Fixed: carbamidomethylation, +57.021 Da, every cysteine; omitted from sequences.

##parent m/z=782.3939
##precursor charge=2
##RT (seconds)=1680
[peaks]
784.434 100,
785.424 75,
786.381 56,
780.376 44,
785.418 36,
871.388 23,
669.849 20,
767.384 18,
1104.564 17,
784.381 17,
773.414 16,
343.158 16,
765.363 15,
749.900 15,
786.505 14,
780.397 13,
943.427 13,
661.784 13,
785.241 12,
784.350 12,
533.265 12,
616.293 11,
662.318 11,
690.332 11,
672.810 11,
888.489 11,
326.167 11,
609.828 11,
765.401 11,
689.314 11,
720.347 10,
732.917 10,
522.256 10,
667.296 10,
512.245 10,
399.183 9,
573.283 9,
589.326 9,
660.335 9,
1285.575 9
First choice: ALQM[Oxidation]SEWLEANKK
P(correct): 90%
Modified residues: oxidation on M4
Calculated mass: 1562.7763 Da
Mass error: -1.9 ppm
Intensity explained: 7%
Backbone bonds with an ion: 4 of 12
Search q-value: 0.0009
Observed mass: 1562.773 Da
Residues the ladder does not order: A1-L2, Q3-M4, S5-E6, W7-L8, E9-K13
Annotation:
589.326: y5
690.332: y11^2
888.489: y7
1104.564: y9

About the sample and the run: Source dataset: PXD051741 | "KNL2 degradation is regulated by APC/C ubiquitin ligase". Organism: Arabidopsis thaliana. Cleavage enzyme: trypsin. Note that the instrument was maXis.